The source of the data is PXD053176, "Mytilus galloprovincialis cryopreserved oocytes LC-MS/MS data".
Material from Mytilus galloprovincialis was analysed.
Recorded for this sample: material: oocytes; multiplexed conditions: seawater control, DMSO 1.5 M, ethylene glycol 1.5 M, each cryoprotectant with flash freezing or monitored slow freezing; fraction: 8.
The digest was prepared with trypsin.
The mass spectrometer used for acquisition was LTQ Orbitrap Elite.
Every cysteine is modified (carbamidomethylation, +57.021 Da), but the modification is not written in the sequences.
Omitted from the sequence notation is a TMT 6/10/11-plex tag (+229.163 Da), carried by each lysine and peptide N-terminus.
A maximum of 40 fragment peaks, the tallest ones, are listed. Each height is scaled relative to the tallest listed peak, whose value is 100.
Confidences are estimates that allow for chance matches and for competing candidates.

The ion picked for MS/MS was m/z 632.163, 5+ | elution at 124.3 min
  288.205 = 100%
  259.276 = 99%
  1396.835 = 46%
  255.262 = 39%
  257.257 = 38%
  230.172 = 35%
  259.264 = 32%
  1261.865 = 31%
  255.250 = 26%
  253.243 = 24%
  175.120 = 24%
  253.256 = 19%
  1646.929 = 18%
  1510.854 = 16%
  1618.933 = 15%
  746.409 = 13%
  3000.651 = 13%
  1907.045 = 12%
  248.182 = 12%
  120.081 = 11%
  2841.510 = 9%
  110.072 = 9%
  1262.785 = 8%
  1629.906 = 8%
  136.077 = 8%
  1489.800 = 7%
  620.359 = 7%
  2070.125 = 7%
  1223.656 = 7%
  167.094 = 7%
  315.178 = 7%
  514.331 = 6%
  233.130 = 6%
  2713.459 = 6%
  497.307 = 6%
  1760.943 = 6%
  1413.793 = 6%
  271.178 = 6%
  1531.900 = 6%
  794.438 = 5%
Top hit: QRPAEIKDYSPYFKTIEDLR
ID confidence: probable, 90%
Modifications: only the fixed ones
Formula: C136[13C]12H233N32[15N]3O40
Calculated monoisotopic mass: 3155.7588 Da
Share of listed intensity explained: 45%
Backbone bonds with an ion: 8 of 19
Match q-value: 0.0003
Source protein: Keratin, type I cytoskeletal 14 (KRT14, P02533)
Protein's organism: Homo sapiens
Observed mass: 3155.779 Da
Order not fixed by the main ion series: Q1-R2, P3-D8, Y9-S10, F13-K14, T15-D18
Peak annotations:
mz,ion
120.08,imm. F
136.08,imm. Y
175.12,y(1)
230.17,cleaved tag
271.18,y(2)-NH3
288.21,y(2)
497.31,b(2)-NH3
514.33,b(2)
746.41,y(6)
794.44,b(5)-NH3
1396.84,b(8)
1413.79,y(9)
1510.85,y(10)
1618.93,a(10)
1629.91,b(10)-NH3
1646.93,b(10)
1760.94,y(12)
1907.05,b(12)